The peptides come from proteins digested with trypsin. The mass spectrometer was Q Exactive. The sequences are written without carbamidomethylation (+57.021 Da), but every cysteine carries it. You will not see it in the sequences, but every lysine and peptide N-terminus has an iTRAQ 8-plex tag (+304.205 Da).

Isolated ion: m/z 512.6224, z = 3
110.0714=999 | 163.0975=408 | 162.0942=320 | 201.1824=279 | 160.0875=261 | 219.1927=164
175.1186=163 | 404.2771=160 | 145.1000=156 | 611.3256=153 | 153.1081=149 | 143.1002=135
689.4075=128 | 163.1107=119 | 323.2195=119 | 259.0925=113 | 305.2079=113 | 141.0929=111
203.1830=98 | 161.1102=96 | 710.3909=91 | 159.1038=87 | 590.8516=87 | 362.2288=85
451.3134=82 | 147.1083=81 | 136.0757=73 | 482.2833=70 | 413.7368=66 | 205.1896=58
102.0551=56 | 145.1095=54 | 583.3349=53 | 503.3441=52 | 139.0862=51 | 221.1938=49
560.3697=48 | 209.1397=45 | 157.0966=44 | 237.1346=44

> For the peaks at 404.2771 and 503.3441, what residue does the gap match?
Subtraction gives 99.0670, which matches the residue mass of valine (V) (99.0684).

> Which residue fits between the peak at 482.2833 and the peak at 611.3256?
The distance between the peaks is 129.0423, which fits the residue mass of glutamate (E), 129.0426.

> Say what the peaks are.
* 175.1186 = y1 +R
* 482.2833 = y4 +VHA
* 611.3256 = y5 +E
* 710.3909 = y6 +V
* 404.2771 = b1 +V
* 503.3441 = b2 +V
* 560.3697 = b3 +G
* 689.4075 = b4 +E
* 413.7368 = b5++ +H
* 102.0551 = immonium E
* 110.0714 = immonium H

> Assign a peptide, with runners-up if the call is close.
1. VVGEHVEVHAR | 99%

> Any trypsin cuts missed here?
No missed cleavages.

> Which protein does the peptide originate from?
Heat shock protein beta-6 (HSPB6, O14558), residues 92 to 102.